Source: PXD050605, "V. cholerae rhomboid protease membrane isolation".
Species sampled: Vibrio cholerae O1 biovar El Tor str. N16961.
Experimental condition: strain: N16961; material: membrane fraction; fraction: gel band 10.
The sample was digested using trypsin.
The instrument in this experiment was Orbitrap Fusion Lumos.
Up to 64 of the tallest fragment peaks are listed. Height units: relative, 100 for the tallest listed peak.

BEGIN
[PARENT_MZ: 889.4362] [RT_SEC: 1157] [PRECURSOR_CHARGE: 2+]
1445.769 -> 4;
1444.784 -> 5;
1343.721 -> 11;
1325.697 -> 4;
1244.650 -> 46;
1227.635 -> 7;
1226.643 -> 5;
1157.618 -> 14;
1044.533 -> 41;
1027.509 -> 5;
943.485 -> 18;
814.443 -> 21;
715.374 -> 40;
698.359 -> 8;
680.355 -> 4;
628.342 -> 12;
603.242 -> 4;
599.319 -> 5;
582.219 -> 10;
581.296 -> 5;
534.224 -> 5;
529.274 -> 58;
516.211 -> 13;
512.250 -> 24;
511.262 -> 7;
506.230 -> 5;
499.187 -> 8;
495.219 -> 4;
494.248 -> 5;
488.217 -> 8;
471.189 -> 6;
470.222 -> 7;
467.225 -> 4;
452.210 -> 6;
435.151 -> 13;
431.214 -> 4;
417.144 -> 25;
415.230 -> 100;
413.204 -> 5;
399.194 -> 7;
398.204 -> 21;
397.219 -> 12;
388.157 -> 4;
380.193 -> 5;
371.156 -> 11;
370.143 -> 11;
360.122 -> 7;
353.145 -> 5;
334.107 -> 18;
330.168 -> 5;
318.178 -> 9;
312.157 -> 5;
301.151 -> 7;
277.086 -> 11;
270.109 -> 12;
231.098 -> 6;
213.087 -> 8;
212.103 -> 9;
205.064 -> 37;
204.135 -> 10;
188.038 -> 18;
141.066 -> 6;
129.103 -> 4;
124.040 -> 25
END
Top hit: GM(ox)ETVSLTEVSVNPNGK (near certain, 99%)
PTMs: oxidation on M2
Theoretical neutral mass: 1776.8564 Da
Mass error: +0.8 ppm
Protein match: Lipoprotein (VC_1895, Q9KQV3)
Protein positions: 102-118
Measured neutral mass: 1776.858 Da
Residues whose order the peaks leave open: G1-M2, G16-K17
Identified fragments: y(4) at 415.230, y(5) at 529.274, y(12) at 1244.650, y(10) at 1044.533, y(7) at 715.374, b(2) at 205.064, b(4)-H2O at 417.144, y(5)-NH3 at 512.250, y(8) at 814.443, y(4)-NH3 at 398.204, b(3) at 334.107, y(9) at 943.485, y(11) at 1157.618, b(4) at 435.151, b(5)-H2O at 516.211, y(6) at 628.342, y(4)-H2O at 397.219, b(3)-CH4SO at 270.109, b(4)-CH4SO at 371.156, M(ox)E internal at 277.086, y(13) at 1343.721, y(2) at 204.135, NP internal at 212.103, y(3) at 318.178, ET-H2O internal at 213.087, y(3)-NH3 at 301.151, b(5)-CH4SO at 470.222, y(12)-NH3 at 1227.635, ET internal at 231.098, b(2)-CH4SO at 141.066, y(10)-NH3 at 1027.509, a(5) at 506.230, b(5) at 534.224, ETV-H2O internal at 312.157, y(12)-H2O at 1226.643, ETV internal at 330.168, b(6)-H2O at 603.242, SLTE internal at 431.214, y(1)-H2O at 129.103, y(13)-H2O at 1325.697